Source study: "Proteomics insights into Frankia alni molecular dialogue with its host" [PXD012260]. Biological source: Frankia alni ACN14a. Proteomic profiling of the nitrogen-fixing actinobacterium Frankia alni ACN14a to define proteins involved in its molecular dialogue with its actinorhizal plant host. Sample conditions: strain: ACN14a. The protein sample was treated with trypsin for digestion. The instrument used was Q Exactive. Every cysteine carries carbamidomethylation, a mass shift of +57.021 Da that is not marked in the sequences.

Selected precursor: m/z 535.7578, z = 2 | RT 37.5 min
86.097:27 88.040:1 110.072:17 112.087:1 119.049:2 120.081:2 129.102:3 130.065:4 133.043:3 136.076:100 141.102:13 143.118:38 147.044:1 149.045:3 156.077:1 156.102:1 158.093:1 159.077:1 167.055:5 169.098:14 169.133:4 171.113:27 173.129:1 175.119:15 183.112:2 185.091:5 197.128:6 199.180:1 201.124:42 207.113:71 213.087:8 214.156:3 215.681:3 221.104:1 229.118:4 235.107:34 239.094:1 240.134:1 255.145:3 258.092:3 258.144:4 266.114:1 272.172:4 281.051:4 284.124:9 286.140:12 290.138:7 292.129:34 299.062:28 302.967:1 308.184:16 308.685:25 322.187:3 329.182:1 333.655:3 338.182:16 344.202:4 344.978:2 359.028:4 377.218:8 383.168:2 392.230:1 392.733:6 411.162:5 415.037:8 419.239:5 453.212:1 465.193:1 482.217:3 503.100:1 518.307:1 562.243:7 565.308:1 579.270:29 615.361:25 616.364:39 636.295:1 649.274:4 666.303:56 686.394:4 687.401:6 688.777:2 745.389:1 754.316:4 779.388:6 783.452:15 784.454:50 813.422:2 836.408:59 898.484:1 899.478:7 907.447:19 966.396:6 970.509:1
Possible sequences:
- YAGISPCFR	high
Mods: only the fixed ones; Elemental formula: C48H71N13O13S; Mass error: -0.4 ppm; Intensity explained: 52%; Species: Frankia alni; Observed mass: 1069.501 Da
Fragment matches:
m/z 136.08: Y immonium
m/z 207.11: a2
m/z 836.41: y7
m/z 666.30: y5
m/z 201.12: internal IS
m/z 292.13: b3
m/z 235.11: b2
m/z 579.27: y4
m/z 86.10: L/I immonium
m/z 907.45: y8
m/z 175.12: y1
m/z 290.14: y4^2
m/z 562.24: y4-NH3
m/z 779.39: y6
m/z 185.09: internal SP
m/z 258.14: internal GIS
m/z 649.27: y5-NH3
m/z 133.04: C(cam) immonium
m/z 258.09: internal PC
m/z 322.19: y2
m/z 333.66: y5^2
m/z 482.22: y3
m/z 183.11: internal IS-H2O
m/z 120.08: F immonium
m/z 158.09: y1-NH3
m/z 465.19: y3-NH3
m/z 240.13: internal GIS-H2O
m/z 329.18: internal AGIS
m/z 173.13: internal IS-CO
m/z 112.09: R-NH3 immonium
Likely interfering peptide: VADPAPVFPR (2+, m/z 534.80): b2 171.11, y2 272.17, b3 286.14, y3 419.24, y4 518.31, y5 615.36, y6 686.39, y7 783.45